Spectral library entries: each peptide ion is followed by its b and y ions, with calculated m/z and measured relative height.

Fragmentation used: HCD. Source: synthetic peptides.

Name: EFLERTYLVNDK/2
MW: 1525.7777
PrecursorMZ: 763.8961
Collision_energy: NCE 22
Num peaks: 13
147.113 72 y1
262.140 52 y2
277.118 16 b2
376.183 100 y3
475.251 48 y4
588.335 32 y5
699.375 79 y11++
852.446 18 y7
939.457 34 b7
1052.541 53 b8
1151.609 98 b9
1265.652 52 b10
1380.679 70 b11

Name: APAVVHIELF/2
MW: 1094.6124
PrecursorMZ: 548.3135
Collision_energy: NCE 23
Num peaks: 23
166.086 59 y1
169.097 23 b2
240.134 11 b3
279.170 41 y2
288.169 1 b6++
339.203 13 b4
344.711 1 b7++
408.213 5 y3
409.232 33 b8++
438.271 6 b5
464.269 2 y8++
465.774 100 b9++
512.795 94 y9++
521.297 3 y4
575.330 7 b6
658.356 7 y5
688.414 10 b7
757.424 13 y6
817.457 40 b8
856.493 9 y7
927.530 27 y8
930.541 40 b9
1024.583 3 y9

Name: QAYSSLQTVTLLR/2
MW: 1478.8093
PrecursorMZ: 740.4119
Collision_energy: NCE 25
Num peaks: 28
175.119 21 y1
200.103 50 b2
288.203 21 y2
363.166 48 b3
401.287 18 y3
415.758 2 y7++
450.198 9 b4
472.300 2 y8++
502.335 60 y4
515.816 1 y9++
537.230 5 b5
559.332 5 y10++
601.403 30 y5
640.864 14 y11++
650.314 8 b6
676.383 2 y12++
702.451 75 y6
778.373 6 b7
830.509 100 y7
879.421 3 b8
943.594 43 y8
978.489 4 b9
1030.625 54 y9
1079.537 1 b10
1117.658 72 y10
1192.621 1 b11
1280.721 67 y11
1351.758 7 y12

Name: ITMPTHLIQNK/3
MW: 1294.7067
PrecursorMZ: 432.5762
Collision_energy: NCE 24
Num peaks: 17
147.113 3 y1
215.139 17 b2
261.156 4 y2
341.173 1 b6++
376.724 7 y6++
389.214 3 y3
427.248 6 y7++
475.775 100 y8++
502.298 6 y4
541.295 94 y9++
591.819 85 y10++
615.382 7 y5
681.339 1 b6
752.441 5 y6
794.423 1 b7
853.489 4 y7
950.542 20 y8